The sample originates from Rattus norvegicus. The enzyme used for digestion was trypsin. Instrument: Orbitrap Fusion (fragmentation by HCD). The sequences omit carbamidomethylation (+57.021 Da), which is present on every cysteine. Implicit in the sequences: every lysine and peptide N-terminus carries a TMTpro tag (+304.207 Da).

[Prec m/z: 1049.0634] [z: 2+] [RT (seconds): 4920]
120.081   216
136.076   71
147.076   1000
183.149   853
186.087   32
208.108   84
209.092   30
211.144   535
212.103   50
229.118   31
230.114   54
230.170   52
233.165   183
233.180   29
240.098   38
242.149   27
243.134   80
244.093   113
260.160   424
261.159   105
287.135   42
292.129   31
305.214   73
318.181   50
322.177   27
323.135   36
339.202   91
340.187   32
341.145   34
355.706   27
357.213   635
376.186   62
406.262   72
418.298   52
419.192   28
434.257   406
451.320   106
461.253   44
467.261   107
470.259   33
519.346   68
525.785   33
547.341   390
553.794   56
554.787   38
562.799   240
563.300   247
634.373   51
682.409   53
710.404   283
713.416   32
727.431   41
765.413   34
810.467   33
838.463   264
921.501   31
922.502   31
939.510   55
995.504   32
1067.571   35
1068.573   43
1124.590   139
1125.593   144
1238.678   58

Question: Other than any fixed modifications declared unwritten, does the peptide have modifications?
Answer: No, there is none to report.

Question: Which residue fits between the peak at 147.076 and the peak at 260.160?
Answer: The step is 113.084; leucine or isoleucine (L/I) has residue mass 113.084 and matches it.

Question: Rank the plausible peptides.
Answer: EIYQTQGIFLDQPLQ
Est. probability: 99%

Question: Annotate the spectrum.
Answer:
m/z 120.081: immonium F
m/z 136.076: immonium Y
m/z 147.076: y1
m/z 183.149: int(PL-CO)
m/z 186.087: int(QG)
m/z 211.144: int(PL)
m/z 212.103: int(QT-H2O)
m/z 229.118: int(LD)
m/z 230.114: int(QT)
m/z 233.165: int(IF-CO)
m/z 242.149: y2-H2O
m/z 243.134: y2-NH3
m/z 244.093: int(DQ)
m/z 260.160: y2
m/z 261.159: int(IF)
m/z 287.135: int(TQG)
m/z 292.129: int(YQ)
m/z 305.214: whole tag
m/z 318.181: int(GIF)
m/z 339.202: y3-H2O
m/z 340.187: y3-NH3
m/z 341.145: int(DQP)
m/z 357.213: y3
m/z 376.186: int(FLD)
m/z 406.262: a1
m/z 434.257: b1
m/z 467.261: y4-H2O
m/z 519.346: a2
m/z 547.341: b2
m/z 682.409: a3
m/z 710.404: b3
m/z 810.467: a4
m/z 838.463: b4
m/z 921.501: b5-H2O
m/z 922.502: b5-H2O isotope
m/z 939.510: b5
m/z 1067.571: b6
m/z 1068.573: b6 isotope
m/z 1124.590: b7
m/z 1125.593: b7 isotope

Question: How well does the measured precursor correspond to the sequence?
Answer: Calculation gives m/z 1049.0630, hence an error of +0.4 ppm.

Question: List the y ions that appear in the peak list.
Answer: y1, y2 and y3.

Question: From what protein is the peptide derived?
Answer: DDHD domain containing 2 (Ddhd2, D3ZJ91), residues 685 to 699 (other genes whose proteins hold it: 1).